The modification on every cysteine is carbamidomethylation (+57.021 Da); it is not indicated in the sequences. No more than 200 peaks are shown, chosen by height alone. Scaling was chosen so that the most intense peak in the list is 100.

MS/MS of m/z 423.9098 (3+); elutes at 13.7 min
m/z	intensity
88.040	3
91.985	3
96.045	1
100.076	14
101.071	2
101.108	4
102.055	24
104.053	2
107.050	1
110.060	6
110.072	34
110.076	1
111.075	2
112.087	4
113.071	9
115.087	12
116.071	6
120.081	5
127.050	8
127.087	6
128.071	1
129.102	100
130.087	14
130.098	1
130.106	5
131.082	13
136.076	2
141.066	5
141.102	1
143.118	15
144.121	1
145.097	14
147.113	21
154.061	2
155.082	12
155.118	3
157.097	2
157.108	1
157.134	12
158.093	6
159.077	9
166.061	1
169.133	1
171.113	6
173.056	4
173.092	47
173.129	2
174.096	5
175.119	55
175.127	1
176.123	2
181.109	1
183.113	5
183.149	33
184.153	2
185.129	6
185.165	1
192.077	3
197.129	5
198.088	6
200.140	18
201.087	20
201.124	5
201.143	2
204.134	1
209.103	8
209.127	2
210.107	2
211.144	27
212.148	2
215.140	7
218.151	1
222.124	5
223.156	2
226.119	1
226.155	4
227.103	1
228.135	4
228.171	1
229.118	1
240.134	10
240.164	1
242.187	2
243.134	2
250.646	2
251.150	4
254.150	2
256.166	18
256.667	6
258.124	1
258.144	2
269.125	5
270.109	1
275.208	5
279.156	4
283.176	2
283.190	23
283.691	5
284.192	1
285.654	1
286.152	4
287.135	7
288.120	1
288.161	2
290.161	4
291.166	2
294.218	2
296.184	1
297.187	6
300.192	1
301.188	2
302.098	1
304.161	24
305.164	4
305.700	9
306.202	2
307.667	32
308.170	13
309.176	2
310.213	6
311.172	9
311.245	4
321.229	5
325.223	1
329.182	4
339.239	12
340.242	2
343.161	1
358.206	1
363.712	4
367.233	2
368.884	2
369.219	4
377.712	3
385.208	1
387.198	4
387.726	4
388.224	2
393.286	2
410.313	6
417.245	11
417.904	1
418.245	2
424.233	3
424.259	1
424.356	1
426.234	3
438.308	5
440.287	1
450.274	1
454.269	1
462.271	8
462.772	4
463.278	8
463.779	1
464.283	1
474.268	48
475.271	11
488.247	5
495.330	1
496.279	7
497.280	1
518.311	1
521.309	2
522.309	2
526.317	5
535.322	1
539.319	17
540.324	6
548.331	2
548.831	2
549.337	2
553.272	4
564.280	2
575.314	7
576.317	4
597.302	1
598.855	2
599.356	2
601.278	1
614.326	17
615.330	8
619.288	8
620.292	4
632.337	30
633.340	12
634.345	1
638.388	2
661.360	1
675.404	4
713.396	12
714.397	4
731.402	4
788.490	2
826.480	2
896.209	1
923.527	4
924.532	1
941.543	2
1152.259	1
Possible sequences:
1) AEKPLVGTGIER - 99%
Modified residues: none; Molecular formula: C55H96N16O18; Monoisotopic mass: 1268.7089 Da; Precursor mass error: -1.0 ppm; Intensity explained: 42%; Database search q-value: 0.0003; Protein: DNA-directed RNA polymerase subunit beta (rpoB, A0A1Q1L9C9); Organism: Vibrio anguillarum
Peak labels:
y1 175.119
y4 474.268
a2 173.092
y6-H2O++ 307.667
y6 632.337
immonium E 102.055
y2 304.161
b2 201.087
y6-H2O 614.326
b5 539.319
y6-H2O++ M+1 308.170
y6 M+1 633.340
y7-H2O 713.396
int(KPL) 339.239
y3 417.245
y4 M+1 475.271
int(VGT-H2O) 240.134
b3-H2O 311.172
y9-H2O++ 462.271
y6-H2O M+1 615.330
y5 575.314
y2-NH3 287.135
y1-NH3 158.093
int(PLV) 310.213
b5 M+1 540.324
int(KPLV) 438.308
a2 M+1 174.096
y10-H2O++ 526.317
b3 329.182
y9-H2O 923.527
y9-H2O++ M+1 462.772
y7 731.402
y2 M+1 305.164
immonium R-NH3 112.087
y5-H2O++ 279.156
y5 M+1 576.317
y2-H2O 286.152
immonium K 101.108
y7-H2O M+1 714.397
b4 426.234
b5-H2O 521.309
y3++ 209.127
int(PLVG) 367.233
y3 M+1 418.245
int(VGT) 258.144
y8-H2O 826.480
int(KPL) M+1 340.242
a3 301.188
y1 M+1 176.123
b6 638.388
y5++ 288.161
y9 941.543
b5-H2O M+1 522.309
y10++ 535.322
y1-H2O 157.108
y6 M+2 634.345
p-H2O+++ 417.904
y9-H2O M+1 924.532

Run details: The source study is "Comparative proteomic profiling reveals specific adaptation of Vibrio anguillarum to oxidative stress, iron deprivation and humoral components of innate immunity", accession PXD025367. Organism(s): Vibrio anguillarum. Cultures in LB with 2% salt (LBs20) at 25°C harvested at several OD600 values or grown in M9va with salmon serum; pellet and secretome separated, bead homogenization, TCA precipitation, trypsin digestion, nanoLC-MS/MS on Ultimate 3000 with Q Exactive. Digestion: trypsin. Data were collected with HCD fragmentation on Q Exactive.